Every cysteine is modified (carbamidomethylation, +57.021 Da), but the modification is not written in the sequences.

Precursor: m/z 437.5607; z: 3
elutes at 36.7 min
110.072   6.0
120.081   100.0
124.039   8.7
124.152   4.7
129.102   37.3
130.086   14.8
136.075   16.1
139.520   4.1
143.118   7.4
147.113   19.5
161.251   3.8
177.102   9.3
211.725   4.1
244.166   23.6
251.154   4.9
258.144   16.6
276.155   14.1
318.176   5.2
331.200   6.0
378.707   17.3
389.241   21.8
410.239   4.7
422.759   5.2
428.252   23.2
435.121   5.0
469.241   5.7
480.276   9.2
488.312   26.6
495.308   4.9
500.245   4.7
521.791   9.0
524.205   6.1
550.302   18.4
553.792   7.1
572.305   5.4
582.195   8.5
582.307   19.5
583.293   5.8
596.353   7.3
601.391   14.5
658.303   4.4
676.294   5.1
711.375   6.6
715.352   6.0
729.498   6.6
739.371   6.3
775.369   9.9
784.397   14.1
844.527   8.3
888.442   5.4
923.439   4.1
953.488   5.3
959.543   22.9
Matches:
1) FGM[Oxidation]N[Deamidated]DKIVIEK - 0.99
Modifications: oxidation on M3 and deamidation on N4
Formula: C58H95N13O19S
Calculated monoisotopic mass: 1309.6588 Da
Mass error: +1.1 ppm
Bonds covered: 10 of 10
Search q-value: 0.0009
Protein's organism: Rattus norvegicus
Observed mass: 1309.660 Da
Residues the ladder does not order: none
Fragment matches: 120.081 = imm F, 129.102 = y1-H2O, 488.312 = y4, 959.543 = y8, 389.241 = y3, 147.113 = y1, 582.307 = y10 2+, 550.302 = y10-CH4SO 2+, 258.144 = y2-H2O, 130.086 = y1-NH3, 601.391 = y5, 276.155 = y2, 177.102 = a2, 480.276 = y8 2+, 521.791 = y9-CH4SO 2+, 582.195 = b5, 844.527 = y7, 553.792 = y9 2+, 729.498 = y6, 422.759 = y7 2+, 435.121 = GM[Oxidation]N[Deamidated]D internal

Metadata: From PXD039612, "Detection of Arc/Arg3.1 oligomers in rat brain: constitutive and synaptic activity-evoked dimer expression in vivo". Species of origin: Rattus norvegicus. Proteolytic enzyme: trypsin. The fragmentation method was HCD, and the measurements were made on Orbitrap Exploris 480.